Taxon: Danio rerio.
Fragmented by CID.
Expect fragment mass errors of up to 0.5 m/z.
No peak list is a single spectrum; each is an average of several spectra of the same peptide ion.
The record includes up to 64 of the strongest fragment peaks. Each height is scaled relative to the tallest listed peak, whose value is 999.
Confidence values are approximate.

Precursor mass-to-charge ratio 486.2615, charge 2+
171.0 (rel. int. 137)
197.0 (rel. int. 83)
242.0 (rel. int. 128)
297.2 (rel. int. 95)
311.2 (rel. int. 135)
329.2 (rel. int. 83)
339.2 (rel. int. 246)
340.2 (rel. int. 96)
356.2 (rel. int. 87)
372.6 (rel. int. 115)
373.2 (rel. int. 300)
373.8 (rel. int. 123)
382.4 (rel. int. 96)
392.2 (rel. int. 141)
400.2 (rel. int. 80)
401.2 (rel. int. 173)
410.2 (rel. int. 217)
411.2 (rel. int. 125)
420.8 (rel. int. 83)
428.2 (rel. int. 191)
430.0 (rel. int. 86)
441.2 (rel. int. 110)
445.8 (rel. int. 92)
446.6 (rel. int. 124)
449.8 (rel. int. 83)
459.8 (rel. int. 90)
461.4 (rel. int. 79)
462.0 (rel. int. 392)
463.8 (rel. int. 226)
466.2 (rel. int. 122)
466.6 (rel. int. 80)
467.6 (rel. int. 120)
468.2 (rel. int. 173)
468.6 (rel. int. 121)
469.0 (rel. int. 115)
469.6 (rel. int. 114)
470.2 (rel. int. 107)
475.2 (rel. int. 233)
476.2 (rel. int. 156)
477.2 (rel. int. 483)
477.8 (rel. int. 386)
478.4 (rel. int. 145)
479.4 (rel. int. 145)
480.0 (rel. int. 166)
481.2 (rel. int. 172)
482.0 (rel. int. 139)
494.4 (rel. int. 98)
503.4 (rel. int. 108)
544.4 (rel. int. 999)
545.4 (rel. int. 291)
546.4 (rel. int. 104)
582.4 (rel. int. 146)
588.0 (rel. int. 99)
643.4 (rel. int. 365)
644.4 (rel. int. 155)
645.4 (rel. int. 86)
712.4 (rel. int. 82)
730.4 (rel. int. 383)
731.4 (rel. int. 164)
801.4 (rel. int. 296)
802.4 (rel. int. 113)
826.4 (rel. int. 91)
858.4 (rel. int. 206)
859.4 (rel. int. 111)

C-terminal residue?
Lysine, K.

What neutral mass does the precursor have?
Mass (neutral) 970.508 Da, computed as (m/z − 1.00728) × 2.

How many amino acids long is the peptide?
10 residues in total.

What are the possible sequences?
#1 IGASVGNPEK: confident, 99%

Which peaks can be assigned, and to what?
373.2 [y3 +PEK], 544.4 [y5 +GN], 643.4 [y6 +V], 730.4 [y7 +S], 801.4 [y8 +A], 401.2 [y8++], 858.4 [y9 +G], 171.0 [b2 +IG], 242.0 [b3 +A], 329.2 [b4 +S], 428.2 [b5 +V], 356.2 [y3-NH3], 712.4 [y7-H2O], 311.2 [b4-H2O], 410.2 [b5-H2O], 400.2 [a5], 477.2 [precursor-H2O++], 545.4 [y5 isotope], 644.4 [y6 isotope], 731.4 [y7 isotope], 802.4 [y8 isotope], 859.4 [y9 isotope]

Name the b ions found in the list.
b2, b3, b4 and b5.

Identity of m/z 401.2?
The signal at m/z 401.2 is annotated y8++: the last 8 residues (ASVGNPEK), charge 2+.

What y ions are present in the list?
y3, y5, y6, y7, y8 and y9.